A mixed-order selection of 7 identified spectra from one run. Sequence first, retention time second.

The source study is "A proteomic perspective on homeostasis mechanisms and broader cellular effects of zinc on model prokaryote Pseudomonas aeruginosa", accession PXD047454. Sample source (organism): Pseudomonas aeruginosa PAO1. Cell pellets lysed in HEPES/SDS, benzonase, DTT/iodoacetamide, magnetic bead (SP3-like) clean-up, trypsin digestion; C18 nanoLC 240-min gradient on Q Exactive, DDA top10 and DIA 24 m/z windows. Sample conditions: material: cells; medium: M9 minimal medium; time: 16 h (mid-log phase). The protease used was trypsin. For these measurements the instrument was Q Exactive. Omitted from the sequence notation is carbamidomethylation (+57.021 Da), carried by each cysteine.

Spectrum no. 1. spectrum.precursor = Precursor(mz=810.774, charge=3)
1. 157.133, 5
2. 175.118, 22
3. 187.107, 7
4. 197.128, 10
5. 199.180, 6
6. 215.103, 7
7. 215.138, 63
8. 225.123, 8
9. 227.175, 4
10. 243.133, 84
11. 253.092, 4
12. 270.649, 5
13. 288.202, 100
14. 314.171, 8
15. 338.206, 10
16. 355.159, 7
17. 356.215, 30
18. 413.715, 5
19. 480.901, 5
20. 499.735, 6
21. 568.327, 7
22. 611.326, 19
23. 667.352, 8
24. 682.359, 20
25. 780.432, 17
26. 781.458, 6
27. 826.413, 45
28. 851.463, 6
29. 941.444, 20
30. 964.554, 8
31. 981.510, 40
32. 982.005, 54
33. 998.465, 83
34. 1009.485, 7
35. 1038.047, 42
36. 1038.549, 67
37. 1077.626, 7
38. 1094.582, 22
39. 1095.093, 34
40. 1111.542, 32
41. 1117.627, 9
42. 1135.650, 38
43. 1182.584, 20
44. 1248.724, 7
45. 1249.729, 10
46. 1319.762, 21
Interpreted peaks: y1 = 175.118, int. LI-CO = 199.180, a2 = 215.138, b2-H2O = 225.123, int. LI = 227.175, b2 = 243.133, int. HD = 253.092, y4++ = 270.649, y2 = 288.202, b3-H2O = 338.206, int. PEQ = 355.159, b3 = 356.215, y8++ = 413.715, y10++ = 499.735, b10++ = 568.327, y5 = 611.326, y6 = 682.359, y8 = 826.413, y9 = 941.444, y19++ = 981.510, y19++ isotope = 982.005, y10 = 998.465, y20++ = 1038.047, y20++ isotope = 1038.549, y21++ = 1094.582, y21++ isotope = 1095.093, y11 = 1111.542, b10-H2O = 1117.627, b10 = 1135.650, y12 = 1182.584, b11 = 1248.724, b11 isotope = 1249.729, b12 = 1319.762
Possible peptides:
1. ELILGVRPEQIALGDGSAAHDLR	0.99
Elution time: 148.4 minutes

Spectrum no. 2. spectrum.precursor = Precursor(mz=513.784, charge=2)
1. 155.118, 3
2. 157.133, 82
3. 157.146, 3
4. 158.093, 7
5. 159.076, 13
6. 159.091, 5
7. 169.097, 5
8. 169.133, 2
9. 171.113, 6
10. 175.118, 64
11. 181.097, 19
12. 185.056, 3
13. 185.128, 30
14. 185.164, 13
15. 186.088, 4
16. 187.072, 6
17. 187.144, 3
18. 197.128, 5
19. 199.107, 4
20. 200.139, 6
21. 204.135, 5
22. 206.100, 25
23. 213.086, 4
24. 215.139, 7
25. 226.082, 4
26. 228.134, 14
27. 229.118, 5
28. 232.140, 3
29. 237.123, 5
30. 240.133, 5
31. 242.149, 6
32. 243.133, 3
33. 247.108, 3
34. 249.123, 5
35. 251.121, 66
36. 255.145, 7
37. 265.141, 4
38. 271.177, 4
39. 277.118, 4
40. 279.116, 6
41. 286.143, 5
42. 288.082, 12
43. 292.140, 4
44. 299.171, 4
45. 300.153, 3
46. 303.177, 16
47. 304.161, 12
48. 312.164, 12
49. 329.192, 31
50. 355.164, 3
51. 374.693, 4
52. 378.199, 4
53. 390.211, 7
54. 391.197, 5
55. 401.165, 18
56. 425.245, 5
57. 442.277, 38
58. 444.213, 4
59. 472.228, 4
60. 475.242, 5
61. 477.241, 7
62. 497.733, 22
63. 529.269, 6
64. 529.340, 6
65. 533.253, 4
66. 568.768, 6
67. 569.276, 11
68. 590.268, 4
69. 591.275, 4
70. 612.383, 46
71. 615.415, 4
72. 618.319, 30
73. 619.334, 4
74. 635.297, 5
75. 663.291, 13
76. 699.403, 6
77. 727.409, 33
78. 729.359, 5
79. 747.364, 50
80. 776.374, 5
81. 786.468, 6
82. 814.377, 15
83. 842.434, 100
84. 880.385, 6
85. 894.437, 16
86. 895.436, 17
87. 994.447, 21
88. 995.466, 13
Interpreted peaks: a2 = 157.133, y1-NH3 = 158.093, int. GI = 171.113, y1 = 175.118, b2 = 185.128, int. LD = 229.118, y2-NH3 = 255.145, int. DDG = 288.082, b3 = 300.153, y3-NH3 = 312.164, y3 = 329.192, int. LDDG = 401.165, y4-NH3 = 425.245, y4 = 442.277, y6 = 612.383, y7 = 727.409, y8 = 842.434
Possible peptides:
1. ALDDGIIGPR	0.99
Elution time: 90.1 minutes

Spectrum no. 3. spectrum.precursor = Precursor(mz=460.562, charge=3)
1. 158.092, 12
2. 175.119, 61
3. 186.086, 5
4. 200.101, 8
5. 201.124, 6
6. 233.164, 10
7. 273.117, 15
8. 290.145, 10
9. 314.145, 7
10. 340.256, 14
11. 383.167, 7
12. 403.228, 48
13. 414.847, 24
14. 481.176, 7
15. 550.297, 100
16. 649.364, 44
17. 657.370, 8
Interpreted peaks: a2 = 158.092, y1 = 175.119, b2 = 186.086, int. AQ = 200.101, y2-NH3 = 273.117, y2 = 290.145, b3 = 314.145, b4-H2O = 383.167, y3 = 403.228, y4 = 550.297, y5 = 649.364
Possible peptides:
1. NAQSMAQVFLDR	0.90
2. NAQAM[Oxidation]AQVFIDR	0.10
Elution time: 139.6 minutes

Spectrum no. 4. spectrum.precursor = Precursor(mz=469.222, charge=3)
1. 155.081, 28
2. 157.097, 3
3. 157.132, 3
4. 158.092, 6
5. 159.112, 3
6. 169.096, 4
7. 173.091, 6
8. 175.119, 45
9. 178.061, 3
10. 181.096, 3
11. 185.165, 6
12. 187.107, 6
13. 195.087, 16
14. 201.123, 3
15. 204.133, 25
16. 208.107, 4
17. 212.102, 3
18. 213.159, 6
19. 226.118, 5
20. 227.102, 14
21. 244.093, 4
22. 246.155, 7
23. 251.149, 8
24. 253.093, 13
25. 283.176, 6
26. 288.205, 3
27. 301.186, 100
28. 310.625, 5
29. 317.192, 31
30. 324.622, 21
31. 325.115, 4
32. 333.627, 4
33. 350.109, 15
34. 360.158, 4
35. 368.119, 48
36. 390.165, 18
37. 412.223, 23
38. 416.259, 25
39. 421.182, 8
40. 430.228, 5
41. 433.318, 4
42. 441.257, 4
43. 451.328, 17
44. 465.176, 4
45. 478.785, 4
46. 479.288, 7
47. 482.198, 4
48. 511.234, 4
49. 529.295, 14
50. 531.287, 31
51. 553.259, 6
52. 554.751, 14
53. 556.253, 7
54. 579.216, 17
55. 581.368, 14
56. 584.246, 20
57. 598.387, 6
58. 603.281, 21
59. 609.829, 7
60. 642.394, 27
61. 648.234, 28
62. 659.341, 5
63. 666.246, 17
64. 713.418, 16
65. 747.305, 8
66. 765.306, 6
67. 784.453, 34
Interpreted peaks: y1-NH3 = 158.092, y1 = 175.119, b2 = 195.087, y2 = 246.155, y3 = 317.192, int. PEY = 390.165, y4 = 416.259, b4 = 421.182, y5 = 531.287, a5 = 556.253, b5 = 584.246, y6 = 659.341, b6 = 747.305
Possible peptides:
1. GHPEYYQDVAAR	0.99
Apparently also in the isolation window: HDDPNSVLVEPGK [z=3] - y2 = 204.133, b2 = 253.093, y3 = 301.186, b3 = 368.119, y4 = 430.228, y5 = 529.295, b5 = 579.216, b6 = 666.246
Elution time: 57.8 minutes

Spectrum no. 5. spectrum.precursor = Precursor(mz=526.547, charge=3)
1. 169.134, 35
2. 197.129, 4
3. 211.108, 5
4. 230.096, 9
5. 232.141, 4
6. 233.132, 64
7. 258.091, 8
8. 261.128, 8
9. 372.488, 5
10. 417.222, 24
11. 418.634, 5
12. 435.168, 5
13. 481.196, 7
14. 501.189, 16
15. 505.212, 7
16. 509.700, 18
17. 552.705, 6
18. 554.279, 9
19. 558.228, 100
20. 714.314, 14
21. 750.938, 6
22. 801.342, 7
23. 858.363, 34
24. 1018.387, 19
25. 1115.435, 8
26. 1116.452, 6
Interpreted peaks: b2-CH4SO = 197.129, int. PC-CO = 230.096, y2 = 232.141, a2 = 233.132, int. PC = 258.091, b2 = 261.128, y4 = 417.222, y9-NH3++ = 501.189, p-CH4SO+++ = 505.212, y9++ = 509.700, y5 = 554.279, y10++ = 558.228, y6 = 714.314, y7 = 801.342, y8 = 858.363, y9 = 1018.387
Possible peptides:
1. M[Oxidation]ISDPCGSCHGQGR	0.99
Elution time: 23.8 minutes

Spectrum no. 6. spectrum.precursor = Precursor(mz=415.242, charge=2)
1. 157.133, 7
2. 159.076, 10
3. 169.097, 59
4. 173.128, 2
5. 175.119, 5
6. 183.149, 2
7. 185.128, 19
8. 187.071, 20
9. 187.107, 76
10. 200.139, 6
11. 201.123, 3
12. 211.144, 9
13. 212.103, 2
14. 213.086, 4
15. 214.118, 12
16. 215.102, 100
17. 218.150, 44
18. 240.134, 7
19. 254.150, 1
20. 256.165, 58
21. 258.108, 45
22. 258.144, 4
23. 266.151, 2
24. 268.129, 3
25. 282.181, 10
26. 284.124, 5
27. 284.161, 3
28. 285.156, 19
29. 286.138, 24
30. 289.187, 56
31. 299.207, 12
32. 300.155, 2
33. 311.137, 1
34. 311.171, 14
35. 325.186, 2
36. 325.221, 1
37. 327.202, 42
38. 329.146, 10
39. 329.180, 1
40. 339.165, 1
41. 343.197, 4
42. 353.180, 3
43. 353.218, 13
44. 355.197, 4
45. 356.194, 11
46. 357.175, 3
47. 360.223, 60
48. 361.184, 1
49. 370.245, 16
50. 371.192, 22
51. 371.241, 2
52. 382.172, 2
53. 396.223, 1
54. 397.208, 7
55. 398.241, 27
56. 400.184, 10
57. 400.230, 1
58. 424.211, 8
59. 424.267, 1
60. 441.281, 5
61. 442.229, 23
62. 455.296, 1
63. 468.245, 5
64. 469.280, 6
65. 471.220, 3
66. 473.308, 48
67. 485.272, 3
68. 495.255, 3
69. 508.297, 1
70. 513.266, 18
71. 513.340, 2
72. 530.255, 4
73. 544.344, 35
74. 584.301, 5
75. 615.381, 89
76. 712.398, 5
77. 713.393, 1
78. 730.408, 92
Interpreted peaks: int. AL-CO = 157.133, int. DA-CO = 159.076, int. AL = 185.128, int. DA = 187.071, a2 = 187.107, y2-H2O = 200.139, y2-NH3 = 201.123, int. AAA = 214.118, b2 = 215.102, y2 = 218.150, int. AAL = 256.165, int. DAA = 258.108, a3 = 258.144, b3-H2O = 268.129, b3 = 286.138, y3 = 289.187, int. AALA = 327.202, a4 = 329.180, b4-H2O = 339.165, y4-NH3 = 343.197, b4 = 357.175, y4 = 360.223, int. DAAL = 371.192, y5 = 473.308, y6 = 544.344, y7 = 615.381, y8-H2O = 712.398, y8 = 730.408
Possible peptides:
1. VDAALAAAK	0.99
Elution time: 34.0 minutes

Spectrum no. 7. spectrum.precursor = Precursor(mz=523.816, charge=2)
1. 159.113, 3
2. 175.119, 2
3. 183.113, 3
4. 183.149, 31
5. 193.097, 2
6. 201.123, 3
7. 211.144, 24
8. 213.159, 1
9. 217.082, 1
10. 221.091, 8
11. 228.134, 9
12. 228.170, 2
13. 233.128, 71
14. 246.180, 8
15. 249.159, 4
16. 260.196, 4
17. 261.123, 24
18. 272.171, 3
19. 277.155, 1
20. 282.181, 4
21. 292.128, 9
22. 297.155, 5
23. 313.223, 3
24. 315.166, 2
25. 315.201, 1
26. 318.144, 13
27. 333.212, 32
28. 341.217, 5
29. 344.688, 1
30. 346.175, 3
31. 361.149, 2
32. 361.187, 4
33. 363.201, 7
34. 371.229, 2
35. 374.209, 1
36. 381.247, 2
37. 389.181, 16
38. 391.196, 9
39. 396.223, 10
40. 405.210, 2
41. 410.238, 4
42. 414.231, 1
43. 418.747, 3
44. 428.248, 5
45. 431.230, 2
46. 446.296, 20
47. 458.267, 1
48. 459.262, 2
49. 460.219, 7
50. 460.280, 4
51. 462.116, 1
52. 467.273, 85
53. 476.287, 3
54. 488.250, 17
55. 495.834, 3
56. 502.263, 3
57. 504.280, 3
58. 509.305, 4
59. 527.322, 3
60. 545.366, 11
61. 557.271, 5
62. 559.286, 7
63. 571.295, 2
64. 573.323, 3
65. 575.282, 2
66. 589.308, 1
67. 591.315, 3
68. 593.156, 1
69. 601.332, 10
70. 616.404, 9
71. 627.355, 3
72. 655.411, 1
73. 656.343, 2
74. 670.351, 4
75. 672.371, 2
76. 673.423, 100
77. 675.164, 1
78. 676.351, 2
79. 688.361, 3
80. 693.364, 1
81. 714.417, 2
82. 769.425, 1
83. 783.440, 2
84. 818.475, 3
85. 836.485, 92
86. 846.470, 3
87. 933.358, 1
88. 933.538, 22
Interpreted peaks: int. IS-H2O = 183.113, a2 = 183.149, int. YG-CO = 193.097, int. IS = 201.123, b2 = 211.144, int. VI = 213.159, int. YG = 221.091, int. GAV = 228.134, y2-H2O = 228.170, int. PY-CO = 233.128, y2 = 246.180, int. PY = 261.123, int. YGA = 292.128, y3-H2O = 315.201, int. PYG = 318.144, y3 = 333.212, int. GAVI = 341.217, int. AVIS = 371.229, b3 = 374.209, int. PYGA = 389.181, int. YGAV = 391.196, y8++ = 418.747, b4 = 431.230, y4 = 446.296, y9-H2O++ = 458.267, y9++ = 467.273, int. PYGAV = 488.250, b5 = 502.263, y5 = 545.366, b6 = 601.332, y6 = 616.404, y7-H2O = 655.411, y7 = 673.423, b7 = 714.417, b8-H2O = 783.440, y8-H2O = 818.475, y8 = 836.485, y9 = 933.538
Possible peptides:
1. LPYGAVISVK	0.99
Elution time: 107.1 minutes